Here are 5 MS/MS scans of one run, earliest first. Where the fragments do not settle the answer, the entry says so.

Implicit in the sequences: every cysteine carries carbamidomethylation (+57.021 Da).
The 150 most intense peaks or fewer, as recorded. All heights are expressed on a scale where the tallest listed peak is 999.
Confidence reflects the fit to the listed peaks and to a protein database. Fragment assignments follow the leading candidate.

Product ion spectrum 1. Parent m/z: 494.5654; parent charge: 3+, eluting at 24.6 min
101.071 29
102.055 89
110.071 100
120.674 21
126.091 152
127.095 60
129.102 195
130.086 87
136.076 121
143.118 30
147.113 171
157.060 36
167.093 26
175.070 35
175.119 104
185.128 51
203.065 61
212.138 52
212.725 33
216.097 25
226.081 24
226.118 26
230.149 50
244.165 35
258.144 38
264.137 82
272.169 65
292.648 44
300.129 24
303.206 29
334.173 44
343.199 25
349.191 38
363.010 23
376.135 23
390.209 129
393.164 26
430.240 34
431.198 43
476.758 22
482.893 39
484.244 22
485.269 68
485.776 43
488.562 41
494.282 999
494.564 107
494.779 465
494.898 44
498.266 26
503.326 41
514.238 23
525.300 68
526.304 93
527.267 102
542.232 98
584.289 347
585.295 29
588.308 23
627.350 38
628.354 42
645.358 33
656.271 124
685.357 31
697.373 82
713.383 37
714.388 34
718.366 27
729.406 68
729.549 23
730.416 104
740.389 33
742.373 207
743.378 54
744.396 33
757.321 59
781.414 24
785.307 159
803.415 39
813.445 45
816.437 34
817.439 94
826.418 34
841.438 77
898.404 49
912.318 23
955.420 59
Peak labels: y1 (175.119), y3 (390.209), y4 (527.267), y4^2+ (264.137), y5 (584.289), y5^2+ (292.648), y6 (697.373), y6^2+ (349.191), y7 (826.418), b2 (300.129), b4 (542.232), b5 (656.271), b6 (785.307), b6^2+ (393.164), b7 (898.404), b8 (955.420), a4 (514.238), a6 (757.321), precursor-H2O^3+ (488.562), precursor^3+ (494.564), Q immonium (101.071), E immonium (102.055), H immonium (110.071), precursor^3+ isotope (494.898), y5 isotope (585.295)
Top hit: (+27.99)-DRNQNELGHSQR (more likely than not)

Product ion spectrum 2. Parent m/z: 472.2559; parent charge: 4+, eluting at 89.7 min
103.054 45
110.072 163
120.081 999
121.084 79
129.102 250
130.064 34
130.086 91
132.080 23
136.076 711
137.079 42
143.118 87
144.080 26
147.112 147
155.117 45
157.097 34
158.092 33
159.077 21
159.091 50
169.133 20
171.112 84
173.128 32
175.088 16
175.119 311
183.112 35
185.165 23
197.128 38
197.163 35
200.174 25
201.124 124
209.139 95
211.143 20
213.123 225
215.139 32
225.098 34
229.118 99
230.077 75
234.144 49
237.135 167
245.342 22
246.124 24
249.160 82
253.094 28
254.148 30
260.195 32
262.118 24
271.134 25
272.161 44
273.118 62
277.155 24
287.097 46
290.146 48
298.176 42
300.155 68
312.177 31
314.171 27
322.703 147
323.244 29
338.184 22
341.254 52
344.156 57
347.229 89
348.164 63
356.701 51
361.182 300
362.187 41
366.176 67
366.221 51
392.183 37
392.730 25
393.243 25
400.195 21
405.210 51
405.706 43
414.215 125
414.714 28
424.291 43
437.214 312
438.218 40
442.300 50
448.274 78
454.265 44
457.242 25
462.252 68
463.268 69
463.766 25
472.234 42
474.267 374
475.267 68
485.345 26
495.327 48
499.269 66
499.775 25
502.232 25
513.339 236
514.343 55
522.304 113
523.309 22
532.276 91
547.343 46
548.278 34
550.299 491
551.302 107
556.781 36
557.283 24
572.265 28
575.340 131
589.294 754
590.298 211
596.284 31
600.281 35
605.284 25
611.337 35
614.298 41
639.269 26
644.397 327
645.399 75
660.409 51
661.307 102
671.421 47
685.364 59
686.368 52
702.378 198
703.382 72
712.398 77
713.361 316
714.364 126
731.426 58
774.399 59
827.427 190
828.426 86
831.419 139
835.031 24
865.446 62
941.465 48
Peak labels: y1 (147.112), y2 (260.195), y3 (347.229), y4 (462.252), y5 (575.340), y6 (712.398), y6^2+ (356.701), y7 (827.427), y7^2+ (414.215), y8^3+ (314.171), y9^2+ (499.269), y10^2+ (556.781), b3 (341.254), b4 (442.300), b5 (513.339), b6 (660.409), y1-H2O (129.102), y1-NH3 (130.086), y7-H2O^2+ (405.210), y7-NH3^2+ (405.706), y11-NH3^2+ (605.284), b2-NH3 (211.143), b3-H2O (323.244), b4-H2O (424.291), b5-H2O (495.327), a2 (200.174), a5 (485.345), int(NDG) (287.097), int(LN(+0.98)H) (366.176), H immonium (110.072), F immonium (120.081), F immonium isotope (121.084), y7^2+ isotope (414.714), y9^2+ isotope (499.775), b5 isotope (514.343), y10^2+ isotope (557.283), y7 isotope (828.426)
Top hit: KVITAFNDGLN(+0.98)HLDSLK (almost certain)
Mods: deamidation on N11
Molecular formula: C84H136N22O27
Calculated mass: 1884.9945 Da
Mass error: -0.0 ppm
Residues the ladder does not order: K1-I3

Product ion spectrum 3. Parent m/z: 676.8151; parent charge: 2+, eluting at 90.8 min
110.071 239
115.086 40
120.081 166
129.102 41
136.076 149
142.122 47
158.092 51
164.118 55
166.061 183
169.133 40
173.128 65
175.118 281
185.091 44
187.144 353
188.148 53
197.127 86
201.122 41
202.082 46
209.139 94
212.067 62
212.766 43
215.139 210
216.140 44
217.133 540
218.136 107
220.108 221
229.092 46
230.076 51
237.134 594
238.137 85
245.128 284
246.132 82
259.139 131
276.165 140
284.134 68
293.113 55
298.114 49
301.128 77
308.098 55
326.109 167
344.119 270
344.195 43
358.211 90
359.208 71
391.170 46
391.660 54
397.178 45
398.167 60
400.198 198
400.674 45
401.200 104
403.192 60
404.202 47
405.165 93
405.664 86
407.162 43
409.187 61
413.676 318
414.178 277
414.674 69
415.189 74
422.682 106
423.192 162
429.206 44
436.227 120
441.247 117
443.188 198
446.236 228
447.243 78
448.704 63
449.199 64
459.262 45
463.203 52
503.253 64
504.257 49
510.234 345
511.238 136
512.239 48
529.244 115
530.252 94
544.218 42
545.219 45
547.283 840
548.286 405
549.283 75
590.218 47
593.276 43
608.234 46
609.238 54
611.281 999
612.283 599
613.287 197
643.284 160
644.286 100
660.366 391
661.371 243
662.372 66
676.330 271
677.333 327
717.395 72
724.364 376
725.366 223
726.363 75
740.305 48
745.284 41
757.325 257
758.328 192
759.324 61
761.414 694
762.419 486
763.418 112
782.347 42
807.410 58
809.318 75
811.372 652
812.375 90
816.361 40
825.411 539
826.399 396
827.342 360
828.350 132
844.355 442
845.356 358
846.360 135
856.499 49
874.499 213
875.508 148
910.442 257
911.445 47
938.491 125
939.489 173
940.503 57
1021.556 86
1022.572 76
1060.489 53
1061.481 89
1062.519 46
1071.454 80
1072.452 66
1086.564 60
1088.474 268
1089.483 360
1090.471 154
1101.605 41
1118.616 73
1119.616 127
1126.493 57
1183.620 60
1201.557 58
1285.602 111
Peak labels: y1 (175.118), y3 (436.227), y6 (811.372), y7 (910.442), b2 (230.076), b3 (344.119), b4 (443.188), y1-NH3 (158.092), b2-H2O (212.067), b3-H2O (326.109), a2 (202.082), a4 (415.189), F immonium (120.081), Y immonium (136.076), y6 isotope (812.375), y7 isotope (911.445)
Top hit: (+27.99)-NSNVVPYDFNR (less likely); NS(+27.99)NVVPYDFNR (less likely)
Same sequence; the site is what is uncertain.

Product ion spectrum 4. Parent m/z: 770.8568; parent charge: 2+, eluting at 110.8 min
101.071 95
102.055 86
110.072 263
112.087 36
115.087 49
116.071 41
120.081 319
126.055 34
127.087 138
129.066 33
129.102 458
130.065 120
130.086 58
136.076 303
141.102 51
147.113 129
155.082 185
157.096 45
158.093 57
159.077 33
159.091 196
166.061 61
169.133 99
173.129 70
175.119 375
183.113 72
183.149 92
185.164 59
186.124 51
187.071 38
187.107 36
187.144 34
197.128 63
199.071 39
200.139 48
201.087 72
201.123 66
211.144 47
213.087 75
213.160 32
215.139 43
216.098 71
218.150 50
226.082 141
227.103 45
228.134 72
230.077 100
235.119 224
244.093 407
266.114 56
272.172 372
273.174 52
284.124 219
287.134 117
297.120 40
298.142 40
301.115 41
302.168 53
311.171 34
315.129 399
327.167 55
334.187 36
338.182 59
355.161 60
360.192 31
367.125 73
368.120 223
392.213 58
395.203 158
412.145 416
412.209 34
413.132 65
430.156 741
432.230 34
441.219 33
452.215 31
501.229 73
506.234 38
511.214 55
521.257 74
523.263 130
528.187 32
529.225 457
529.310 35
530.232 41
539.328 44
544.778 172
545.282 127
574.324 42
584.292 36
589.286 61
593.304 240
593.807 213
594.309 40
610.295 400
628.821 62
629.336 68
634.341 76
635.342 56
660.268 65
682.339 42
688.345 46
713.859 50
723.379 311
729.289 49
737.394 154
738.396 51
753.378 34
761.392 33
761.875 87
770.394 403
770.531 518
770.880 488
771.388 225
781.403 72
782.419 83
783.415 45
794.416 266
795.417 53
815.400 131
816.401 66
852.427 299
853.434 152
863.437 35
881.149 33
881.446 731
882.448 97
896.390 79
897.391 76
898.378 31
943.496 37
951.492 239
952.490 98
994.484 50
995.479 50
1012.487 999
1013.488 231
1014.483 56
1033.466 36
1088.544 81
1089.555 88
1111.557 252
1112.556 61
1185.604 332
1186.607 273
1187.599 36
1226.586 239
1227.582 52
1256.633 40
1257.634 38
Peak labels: y1 (175.119), y2 (338.182), y3 (395.203), y4 (523.263), y5 (610.295), y6 (723.379), y7 (794.416), y8 (881.446), y9 (1012.487), y10 (1111.557), y11 (1226.586), b2 (244.093), b3 (315.129), b4 (430.156), b5 (529.225), b6 (660.268), y1-NH3 (158.093), y4-NH3 (506.234), y8-H2O (863.437), y9-H2O (994.484), b2-H2O (226.082), b3-H2O (297.120), b4-H2O (412.145), b4-NH3 (413.132), b5-H2O (511.214), b7-H2O (729.289), a1 (102.055), a2 (216.098), a3 (287.134), a5 (501.229), int(SA) (159.077), int(LS-CO) (173.129), int(LS-H2O) (183.113), int(AD) (187.071), int(LS) (201.123), int(NAD) (301.115), Q immonium (101.071), R-NH3 immonium (112.087), Y immonium (136.076), b5 isotope (530.232), y7 isotope (795.417), y8 isotope (882.448), y9-H2O isotope (995.479), y9 isotope (1013.488), y9 2nd isotope (1014.483), y10 isotope (1112.556), y11 isotope (1227.582)
Top hit: (+27.99)-TNADVMSALSQGYR (more likely than not); T(+27.99)NADVMSALSQGYR (less likely)
Same sequence; the site is what is uncertain.
Organism: Mus musculus

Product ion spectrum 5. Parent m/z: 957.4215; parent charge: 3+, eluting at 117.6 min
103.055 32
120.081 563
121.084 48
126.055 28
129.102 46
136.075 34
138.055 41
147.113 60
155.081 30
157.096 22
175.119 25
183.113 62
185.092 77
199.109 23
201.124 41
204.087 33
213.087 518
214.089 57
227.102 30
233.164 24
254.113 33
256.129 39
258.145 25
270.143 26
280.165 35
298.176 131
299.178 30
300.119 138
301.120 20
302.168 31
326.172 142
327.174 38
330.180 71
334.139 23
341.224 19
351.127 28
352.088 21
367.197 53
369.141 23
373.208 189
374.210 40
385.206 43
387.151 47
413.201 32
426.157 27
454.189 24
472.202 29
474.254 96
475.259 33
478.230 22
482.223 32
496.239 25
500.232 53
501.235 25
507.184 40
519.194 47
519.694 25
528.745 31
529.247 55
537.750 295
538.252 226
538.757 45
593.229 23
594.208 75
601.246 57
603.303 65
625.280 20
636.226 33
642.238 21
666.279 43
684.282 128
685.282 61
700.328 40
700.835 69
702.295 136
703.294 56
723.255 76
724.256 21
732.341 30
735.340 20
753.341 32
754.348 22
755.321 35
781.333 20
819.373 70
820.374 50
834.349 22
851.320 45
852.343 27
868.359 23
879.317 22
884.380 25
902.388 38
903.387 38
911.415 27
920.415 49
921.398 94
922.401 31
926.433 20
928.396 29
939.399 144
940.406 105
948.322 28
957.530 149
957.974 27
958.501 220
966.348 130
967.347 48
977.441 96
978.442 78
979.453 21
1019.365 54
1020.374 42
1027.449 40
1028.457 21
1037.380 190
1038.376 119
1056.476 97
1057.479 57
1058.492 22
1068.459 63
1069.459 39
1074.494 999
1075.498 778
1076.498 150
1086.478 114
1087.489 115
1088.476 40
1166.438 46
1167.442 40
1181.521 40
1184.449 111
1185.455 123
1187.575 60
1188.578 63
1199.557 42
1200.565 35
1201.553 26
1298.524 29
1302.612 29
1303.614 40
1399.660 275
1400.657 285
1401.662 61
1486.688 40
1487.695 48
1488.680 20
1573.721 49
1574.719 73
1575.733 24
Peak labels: y1 (147.113), y3 (373.208), y4 (474.254), y5 (603.303), y6 (732.341), y7 (819.373), y8 (920.415), y9 (977.441), y10 (1074.494), y10^2+ (537.750), y11 (1187.575), y12 (1302.612), y13 (1399.660), y13^2+ (700.328), y14 (1486.688), y15 (1573.721), b2 (185.092), b3 (352.088), b6 (723.255), b8 (851.320), b9 (966.348), b10 (1037.380), b11 (1184.449), y1-H2O (129.102), y2-H2O (258.145), y10-H2O (1056.476), y10-H2O^2+ (528.745), y14-NH3^2+ (735.340), b3-H3PO4 (254.113), b4-H3PO4 (367.197), b5-H3PO4 (496.239), b6-H3PO4 (625.280), b8-H3PO4 (753.341), b9-H3PO4 (868.359), b10-H3PO4 (939.399), b10-H2O (1019.365), b11-H3PO4 (1086.478), b11-H2O (1166.438), b12-H3PO4 (1199.557), a2 (157.096), int(PG) (155.081), int(IS-H2O) (183.113), int(TP) (199.109), int(IS) (201.124), int(PD) (213.087), int(PE) (227.102), int(PGT) (256.129), int(SPD) (300.119), int(PDI) (326.172), int(DAF) (334.139), int(ISSP) (385.206), int(EEGA) (387.151), int(SPDI) (413.201), int(PGTSE) (472.202), int(PS(+79.97)LE) (507.184), int(PGTSEE) (601.246), int(PS(+79.97)LEE) (636.226), F immonium (120.081), F immonium isotope (121.084), int(PD) isotope (214.089), int(SPD) isotope (301.120), int(PDI) isotope (327.174), y3 isotope (374.210), y4 isotope (475.259), y10^2+ isotope (538.252), y10^2+ 2nd isotope (538.757), b6 isotope (724.256), b8-H3PO4 isotope (754.348), y7 isotope (820.374), b10-H3PO4 isotope (940.406), b9 isotope (967.347), y9 isotope (978.442), y9 2nd isotope (979.453), b10-H2O isotope (1020.374), b10 isotope (1038.376), y10-H2O isotope (1057.479), y10 isotope (1075.498), y10 2nd isotope (1076.498), b11-H3PO4 isotope (1087.489), b11-H2O isotope (1167.442), b11 isotope (1185.455), y11 isotope (1188.578), b12-H3PO4 isotope (1200.565), y12 isotope (1303.614), y13 isotope (1400.657), y13 2nd isotope (1401.662), y14 isotope (1487.695), y15 isotope (1574.719), y15 2nd isotope (1575.733)
Top hit: SPS(+79.97)LEEGADAFISSPDIPGTSEETPEK (about even); S(+79.97)PSLEEGADAFISSPDIPGTSEETPEK (less likely)
Same sequence; the site is what is uncertain.

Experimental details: The sample is from Mus musculus. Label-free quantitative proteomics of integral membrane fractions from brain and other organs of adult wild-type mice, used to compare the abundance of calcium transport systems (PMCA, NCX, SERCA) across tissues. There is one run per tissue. Sample conditions: genotype: wild type; material: spleen; extract: integral membrane fraction (carbonate-extracted); time: adult. Digestion enzyme: trypsin.